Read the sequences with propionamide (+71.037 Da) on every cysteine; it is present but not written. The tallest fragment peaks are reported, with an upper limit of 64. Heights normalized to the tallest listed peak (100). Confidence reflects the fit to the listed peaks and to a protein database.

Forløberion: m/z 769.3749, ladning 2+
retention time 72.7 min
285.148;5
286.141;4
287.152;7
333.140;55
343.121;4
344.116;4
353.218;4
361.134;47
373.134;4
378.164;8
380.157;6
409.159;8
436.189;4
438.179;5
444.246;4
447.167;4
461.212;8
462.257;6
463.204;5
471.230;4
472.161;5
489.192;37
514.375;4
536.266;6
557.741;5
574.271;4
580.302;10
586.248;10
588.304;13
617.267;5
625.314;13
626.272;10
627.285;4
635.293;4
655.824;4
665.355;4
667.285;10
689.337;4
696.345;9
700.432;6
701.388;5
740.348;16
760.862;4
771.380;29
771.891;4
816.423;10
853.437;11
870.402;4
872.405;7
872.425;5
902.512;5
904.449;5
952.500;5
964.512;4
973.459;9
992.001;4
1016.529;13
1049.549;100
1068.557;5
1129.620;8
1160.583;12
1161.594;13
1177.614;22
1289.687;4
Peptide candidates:
  CWQPVIDYIDSK (99%)
PTMs: only the fixed ones | Molecular formula: C70H104N16O21S | Monoisotopic mass: 1536.7283 Da | Precursor mass error: +4.5 ppm | Share of listed intensity explained: 57% | Cleavages seen: 6 of 11 | From protein: Septin-7 (SEPTIN7, Q16181) | Location: 126-137 | Taxon: Homo sapiens | Specificity: one end was not made by the enzyme | Stretches of unproven order: C1-W2, D7-Y8, I9-K12
Peak labels: 333.140 = a2, 343.121 = b2-18, 361.134 = b2, 444.246 = y4-18, 462.257 = y4, 472.161 = b3-17, 489.192 = b3, 580.302 = y10-18^2+, 586.248 = b4, 588.304 = int(PVIDY), 701.388 = int(PVIDYI), 740.348 = y6, 760.862 = prec-17^2+, 853.437 = y7, 952.500 = y8, 1049.549 = y9, 1160.583 = y10-17, 1161.594 = y10-17 isotope, 1177.614 = y10

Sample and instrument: The sample analysed here came from Homo sapiens. Experimental condition: material: cerebral cortex; clinical group: Alzheimer disease; extract: sarkosyl-insoluble fraction. The protease here was trypsin. MS instrument: timsTOF Pro.